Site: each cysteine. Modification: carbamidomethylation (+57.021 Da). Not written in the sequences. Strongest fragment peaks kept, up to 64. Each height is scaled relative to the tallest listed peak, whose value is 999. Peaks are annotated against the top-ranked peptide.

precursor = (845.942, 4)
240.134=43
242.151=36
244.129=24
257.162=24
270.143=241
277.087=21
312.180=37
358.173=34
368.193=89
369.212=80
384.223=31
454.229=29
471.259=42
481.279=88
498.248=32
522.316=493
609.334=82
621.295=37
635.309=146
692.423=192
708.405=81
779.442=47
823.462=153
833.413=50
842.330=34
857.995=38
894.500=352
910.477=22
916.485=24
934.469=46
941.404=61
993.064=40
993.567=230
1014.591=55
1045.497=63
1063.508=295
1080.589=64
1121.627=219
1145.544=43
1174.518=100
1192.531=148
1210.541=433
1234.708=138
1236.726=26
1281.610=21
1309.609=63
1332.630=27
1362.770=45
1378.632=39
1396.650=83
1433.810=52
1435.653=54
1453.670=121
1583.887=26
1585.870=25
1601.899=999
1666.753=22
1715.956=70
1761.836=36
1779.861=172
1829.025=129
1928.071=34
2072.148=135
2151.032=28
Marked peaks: 312.180 = y2, 522.316 = y4, 692.423 = y6, 823.462 = y7, 894.500 = y8, 993.567 = y9, 1121.627 = y10, 1234.708 = y11, 1362.770 = y12, 1433.810 = y13, 1601.899 = y15, 857.995 = y16++, 1829.025 = y17, 1928.071 = y18, 993.064 = y19++, 2072.148 = y20, 270.143 = b2, 369.212 = b3, 635.309 = b5, 833.413 = b7, 934.469 = b8, 1063.508 = b9, 1210.541 = b10, 1309.609 = b11, 1396.650 = b12, 1453.670 = b13, 1779.861 = b16, 358.173 = b6-NH3++, 1045.497 = b9-H2O, 1192.531 = b10-H2O, 1378.632 = b12-H2O, 1435.653 = b13-H2O, 1761.836 = b16-H2O, 242.151 = a2, 1281.610 = a11, 240.134 = int PAA, 244.129 = int VSG, 277.087 = int EM(+15.99), 368.193 = int PAAQ, 384.223 = int GVNL, 481.279 = int PAAQL, 609.334 = int PAAQLQ
Ranking:
1. (+27.99)-LQVEHPTTEM(+15.99)VSGVNLPAAQLQVAMGIPLHR	good, 85%
PTMs: formylation on the N-terminus and oxidation on M10
Molecular formula: C147H242N42O45S2
Theoretical neutral mass: 3379.7381 Da
Intensity explained: 86%
Backbone bonds with an ion: 23 of 30
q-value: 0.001
Protein: Biotin carboxylase (SMACR_09567, A0A8S8ZG96)
Organism: Sordaria macrospora

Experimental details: Sample origin: Sordaria macrospora. Experimental condition: material: mycelium; medium: Sordaria Westergaard's medium with 50 nM biotin and 40 mg/L arginine; time: 4 days growth; treatment: biotin boost 10 µM, 30 min; extract: biotin affinity purification (Strep-Tactin). Enzyme: trypsin. The peptides were measured on Q Exactive HF. Fragment peaks have been charge-reduced to 1+ wherever their charge could be determined.